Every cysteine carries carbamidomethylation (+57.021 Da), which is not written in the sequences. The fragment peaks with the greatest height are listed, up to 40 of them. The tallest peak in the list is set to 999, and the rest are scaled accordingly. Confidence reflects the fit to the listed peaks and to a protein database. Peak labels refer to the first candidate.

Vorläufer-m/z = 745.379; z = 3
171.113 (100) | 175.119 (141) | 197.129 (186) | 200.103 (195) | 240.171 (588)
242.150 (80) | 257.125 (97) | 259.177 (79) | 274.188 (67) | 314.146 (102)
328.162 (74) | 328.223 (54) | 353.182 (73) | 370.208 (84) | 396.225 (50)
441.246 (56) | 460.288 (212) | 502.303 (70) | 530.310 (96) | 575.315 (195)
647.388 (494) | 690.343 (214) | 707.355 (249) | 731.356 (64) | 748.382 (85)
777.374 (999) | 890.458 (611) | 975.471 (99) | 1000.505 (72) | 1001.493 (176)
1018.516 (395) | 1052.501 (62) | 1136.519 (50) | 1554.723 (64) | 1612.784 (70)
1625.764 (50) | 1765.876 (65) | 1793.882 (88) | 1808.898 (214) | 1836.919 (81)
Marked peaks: b(2)+ = 171.113 | y(1)+ = 175.119 | internal AQ = 200.103 | internal QL = 242.150 | internal GAQ = 257.125 | y(2)+ = 274.188 | internal GAQA = 328.162 | internal LGAQ = 370.208 | y(4)+ = 460.288 | y(5)+ = 575.315 | y(6)+ = 690.343 | y(7)+ = 777.374 | y(8)+ = 890.458 | y(9)-H2O+ = 1000.505 | y(9)-NH3+ = 1001.493 | y(9)+ = 1018.516 | y(20)-NH3++ = 1052.501
Plausible peptides: {"LGGTMRLGAQACQLSDDSVVR": "90%"}
Mods: only the fixed ones | Elemental formula: C90H156N30O32S2 | Matched intensity: 56% | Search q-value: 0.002 | Cleavage: one end was not made by the enzyme | Residues whose order the peaks leave open: L1-G2, G3-C12, S18-V19

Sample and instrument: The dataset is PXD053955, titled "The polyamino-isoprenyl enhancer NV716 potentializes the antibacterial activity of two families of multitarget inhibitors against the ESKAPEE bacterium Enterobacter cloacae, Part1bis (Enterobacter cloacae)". This sample is of Enterobacter cloacae origin. Sample details: strain: ATCC 23355; material: cell lysate; extract: streptavidin enrichment of click-labelled proteins. Cleaved with trypsin. Recorded on Q Exactive Plus. These are deconvoluted peaks, so an ion of higher charge, the precursor included, can appear at its 1+ m/z.